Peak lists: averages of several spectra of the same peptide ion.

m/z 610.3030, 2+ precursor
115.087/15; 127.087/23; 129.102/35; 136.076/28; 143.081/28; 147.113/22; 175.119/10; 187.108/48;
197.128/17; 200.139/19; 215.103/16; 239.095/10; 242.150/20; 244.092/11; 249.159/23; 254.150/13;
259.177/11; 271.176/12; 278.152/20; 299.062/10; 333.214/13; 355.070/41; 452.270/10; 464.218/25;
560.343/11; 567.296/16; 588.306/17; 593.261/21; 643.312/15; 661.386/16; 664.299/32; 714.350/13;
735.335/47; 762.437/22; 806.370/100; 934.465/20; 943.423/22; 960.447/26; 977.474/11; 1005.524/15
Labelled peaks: y1 +K 147.11, y2 +M 278.15, y4 +GE 464.22, y5 +E 593.26, y6 +A 664.30, y7 +A 735.34, y8 +A 806.37, b2 +AA 143.08, b3 +V 242.15, y1-H2O 129.10, y9-H2O 960.45, a2 115.09
Interpretation: AAVK[Carboxy]AAAEGEMK [firm, 99%]
Modified residues: carboxylation on K4; Elemental formula: C50H86N14O19S; Theoretical neutral mass: 1218.5914 Da; Matched intensity: 44%; From protein: Glyceraldehyde-3-phosphate dehydrogenase A (gapA, P0A9B2); Location: 258-269; Order not fixed by the main ion series: G9-E10

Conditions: Source species: Escherichia coli. Fragmentation mode: HCD.